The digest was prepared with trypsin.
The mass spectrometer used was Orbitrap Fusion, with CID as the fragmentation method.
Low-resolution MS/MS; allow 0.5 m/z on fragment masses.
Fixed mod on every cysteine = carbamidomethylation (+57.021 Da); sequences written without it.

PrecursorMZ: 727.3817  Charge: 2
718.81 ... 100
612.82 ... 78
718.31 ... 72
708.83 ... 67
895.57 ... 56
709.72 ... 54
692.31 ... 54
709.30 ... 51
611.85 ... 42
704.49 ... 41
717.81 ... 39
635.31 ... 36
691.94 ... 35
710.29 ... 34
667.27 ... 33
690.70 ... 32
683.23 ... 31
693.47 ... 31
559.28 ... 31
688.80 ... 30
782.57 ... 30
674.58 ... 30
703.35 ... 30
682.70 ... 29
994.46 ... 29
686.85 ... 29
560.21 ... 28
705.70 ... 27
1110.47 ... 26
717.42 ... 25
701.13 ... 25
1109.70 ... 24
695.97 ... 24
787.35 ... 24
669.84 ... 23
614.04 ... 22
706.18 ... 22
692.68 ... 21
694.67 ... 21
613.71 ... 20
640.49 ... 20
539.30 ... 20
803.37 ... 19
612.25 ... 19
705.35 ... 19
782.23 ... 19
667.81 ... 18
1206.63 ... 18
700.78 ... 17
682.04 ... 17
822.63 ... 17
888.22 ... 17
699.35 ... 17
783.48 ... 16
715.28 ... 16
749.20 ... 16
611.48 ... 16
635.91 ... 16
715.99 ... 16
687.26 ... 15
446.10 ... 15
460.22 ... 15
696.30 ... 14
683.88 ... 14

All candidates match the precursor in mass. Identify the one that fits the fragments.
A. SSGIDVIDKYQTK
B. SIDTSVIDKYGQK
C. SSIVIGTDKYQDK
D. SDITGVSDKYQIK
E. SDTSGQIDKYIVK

A fits best. Matching the b and y ions to the spectrum gives 13 for A, 2 for B, 2 for C, 1 for D and 1 for E.

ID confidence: very high, 99%
Matched peaks:
* 460.22 = b5
* 539.30 = y4
* 559.28 = b6
* 611.85 = y10++
* 640.49 = y11++
* 667.27 = y5
* 718.81 = precursor-H2O++
* 782.57 = y6
* 783.48 = y6 M+1
* 787.35 = b8
* 895.57 = y7
* 994.46 = y8
* 1109.70 = y9
* 1206.63 = b11